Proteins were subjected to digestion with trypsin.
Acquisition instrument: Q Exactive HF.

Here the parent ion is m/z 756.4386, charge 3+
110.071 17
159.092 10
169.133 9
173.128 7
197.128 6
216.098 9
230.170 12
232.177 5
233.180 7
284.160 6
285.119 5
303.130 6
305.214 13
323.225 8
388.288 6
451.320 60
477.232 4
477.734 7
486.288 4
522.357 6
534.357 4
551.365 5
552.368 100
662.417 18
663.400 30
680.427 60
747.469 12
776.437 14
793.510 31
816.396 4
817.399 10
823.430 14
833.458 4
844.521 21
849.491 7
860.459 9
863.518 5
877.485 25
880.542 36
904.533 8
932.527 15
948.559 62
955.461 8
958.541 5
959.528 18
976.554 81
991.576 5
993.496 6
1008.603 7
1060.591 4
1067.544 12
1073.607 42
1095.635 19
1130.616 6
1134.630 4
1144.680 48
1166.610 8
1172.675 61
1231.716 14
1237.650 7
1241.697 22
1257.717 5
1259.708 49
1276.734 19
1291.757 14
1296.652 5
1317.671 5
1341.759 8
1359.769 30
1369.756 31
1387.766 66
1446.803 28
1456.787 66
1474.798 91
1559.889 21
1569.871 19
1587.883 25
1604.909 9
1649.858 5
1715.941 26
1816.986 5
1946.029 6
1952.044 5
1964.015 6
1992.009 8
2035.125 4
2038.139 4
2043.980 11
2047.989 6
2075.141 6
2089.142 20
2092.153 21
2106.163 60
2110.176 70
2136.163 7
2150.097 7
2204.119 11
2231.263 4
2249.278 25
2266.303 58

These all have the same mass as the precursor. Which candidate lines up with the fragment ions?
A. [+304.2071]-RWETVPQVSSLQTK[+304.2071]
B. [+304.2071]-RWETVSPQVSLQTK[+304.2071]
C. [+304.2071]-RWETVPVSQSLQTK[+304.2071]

Answer: C ([+304.2071]-RWETVPVSQSLQTK[+304.2071]). Per candidate, the matched b and y ions number 15 for A, 14 for B and 19 for C.

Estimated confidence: 99%
Assigned peaks: immonium W 159.092, internal VP-CO 169.133, internal VP 197.128, internal SQ 216.098, internal PVS 284.160, internal SQS-H2O 285.119, internal SQS 303.130, tag ion 305.214, y(1)+ 451.320, y(2)-H2O+ 534.357, y(2)+ 552.368, y(3)-H2O+ 662.417, y(3)-NH3+ 663.400, y(3)+ 680.427, b(3)+ 776.437, y(4)+ 793.510, a(4)+ 849.491, b(4)-NH3+ 860.459, y(5)-NH3+ 863.518, b(4)+ 877.485, y(5)+ 880.542, a(5)+ 948.559, b(5)-H2O+ 958.541, b(5)-NH3+ 959.528, b(5)+ 976.554, y(6)-NH3+ 991.576, y(6)+ 1008.603, b(6)+ 1073.607, y(7)+ 1095.635, a(7)+ 1144.680, b(7)+ 1172.675, a(8)+ 1231.716, b(8)-H2O+ 1241.697, b(8)+ 1259.708, y(9)+ 1291.757, a(9)+ 1359.769, b(9)-H2O+ 1369.756, b(9)+ 1387.766, a(10)+ 1446.803, b(10)-H2O+ 1456.787, b(10)+ 1474.798, a(11)+ 1559.889, b(11)-H2O+ 1569.871, b(11)+ 1587.883, b(12)+ 1715.941, b(13)+ 1816.986